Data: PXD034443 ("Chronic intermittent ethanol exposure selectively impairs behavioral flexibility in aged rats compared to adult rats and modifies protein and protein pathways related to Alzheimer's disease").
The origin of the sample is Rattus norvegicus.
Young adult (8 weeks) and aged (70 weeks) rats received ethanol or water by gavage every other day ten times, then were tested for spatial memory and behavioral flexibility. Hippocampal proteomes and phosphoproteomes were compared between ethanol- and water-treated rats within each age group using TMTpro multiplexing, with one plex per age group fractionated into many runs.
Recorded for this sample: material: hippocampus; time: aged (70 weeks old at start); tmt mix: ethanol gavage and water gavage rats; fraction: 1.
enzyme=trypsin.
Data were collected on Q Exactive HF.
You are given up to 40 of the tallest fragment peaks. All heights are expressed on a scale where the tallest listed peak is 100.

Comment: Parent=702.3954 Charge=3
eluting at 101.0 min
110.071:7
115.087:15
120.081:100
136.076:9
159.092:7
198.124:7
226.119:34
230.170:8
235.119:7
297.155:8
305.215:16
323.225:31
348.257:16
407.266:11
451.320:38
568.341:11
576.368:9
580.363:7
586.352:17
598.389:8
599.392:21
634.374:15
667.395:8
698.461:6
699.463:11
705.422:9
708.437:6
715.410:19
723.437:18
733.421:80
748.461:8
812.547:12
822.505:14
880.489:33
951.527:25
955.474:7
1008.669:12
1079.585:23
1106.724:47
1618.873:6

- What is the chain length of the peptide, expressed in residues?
  Peptide length = 12 residues.

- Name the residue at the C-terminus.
  Lysine (K)

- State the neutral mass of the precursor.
  2104.164 Da, from (m/z − 1.00728) × 3.

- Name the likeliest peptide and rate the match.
  [TMTpro]-GTIFVPWFWSEK[TMTpro] - very high, 99%

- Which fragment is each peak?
  imm F at 120.081, imm W at 159.092, cleaved tag at 305.215, y1 at 451.320, b3 at 576.368, y2 at 580.363, y3 at 667.395, b4-H2O at 705.422, b4 at 723.437, b5 at 822.505

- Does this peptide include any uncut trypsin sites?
  Count: 0.

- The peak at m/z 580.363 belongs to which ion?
  That peak, m/z 580.363, is y2: the last 2 residues (EK), charge 1+.